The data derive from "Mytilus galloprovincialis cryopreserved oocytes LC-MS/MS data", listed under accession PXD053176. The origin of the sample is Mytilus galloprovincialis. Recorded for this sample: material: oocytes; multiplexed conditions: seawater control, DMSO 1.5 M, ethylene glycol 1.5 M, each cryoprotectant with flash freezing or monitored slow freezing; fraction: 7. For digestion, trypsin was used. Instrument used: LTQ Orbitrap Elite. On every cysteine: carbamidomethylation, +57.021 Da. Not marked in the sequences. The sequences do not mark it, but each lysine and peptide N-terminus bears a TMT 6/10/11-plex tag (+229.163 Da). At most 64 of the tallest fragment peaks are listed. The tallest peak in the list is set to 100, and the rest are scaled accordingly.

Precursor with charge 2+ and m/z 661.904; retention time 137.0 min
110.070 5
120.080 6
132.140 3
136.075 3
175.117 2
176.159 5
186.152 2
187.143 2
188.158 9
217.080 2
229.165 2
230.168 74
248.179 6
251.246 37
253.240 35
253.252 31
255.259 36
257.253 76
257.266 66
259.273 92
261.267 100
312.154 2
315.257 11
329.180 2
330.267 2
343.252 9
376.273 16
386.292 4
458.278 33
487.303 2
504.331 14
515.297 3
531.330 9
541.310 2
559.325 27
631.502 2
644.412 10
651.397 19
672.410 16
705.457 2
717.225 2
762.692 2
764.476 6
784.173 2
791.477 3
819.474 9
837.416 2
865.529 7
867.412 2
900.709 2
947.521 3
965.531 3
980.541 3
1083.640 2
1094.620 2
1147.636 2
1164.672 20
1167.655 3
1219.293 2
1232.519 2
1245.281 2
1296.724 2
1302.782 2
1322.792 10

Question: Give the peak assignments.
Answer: 376.27: y1, 504.33: y2, 651.40: y3, 764.48: y4, 865.53: y5, 343.25: b1, 458.28: b2, 559.33: b3, 672.41: b4, 819.47: b5, 487.30: y2-NH3, 541.31: b3-H2O, 315.26: a1, 531.33: a3, 644.41: a4, 791.48: a5, 1322.79: prec, 120.08: imm F, 230.17: intact tag

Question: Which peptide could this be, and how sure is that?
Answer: LDTIFQK
Confidence in the match: near certain
Next best: none in contention

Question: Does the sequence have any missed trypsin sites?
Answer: None present.

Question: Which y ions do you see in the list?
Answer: y1, y2, y3, y4 and y5.

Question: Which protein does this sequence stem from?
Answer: SAP domain-containing protein (MGAL_10B004716, A0A8B6E8K0), residues 1733 to 1739; the same sequence is also encoded elsewhere (other genes: 2).

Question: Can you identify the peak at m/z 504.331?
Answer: The ion y2 accounts for m/z 504.331: the last 2 residues (QK), charge 1+.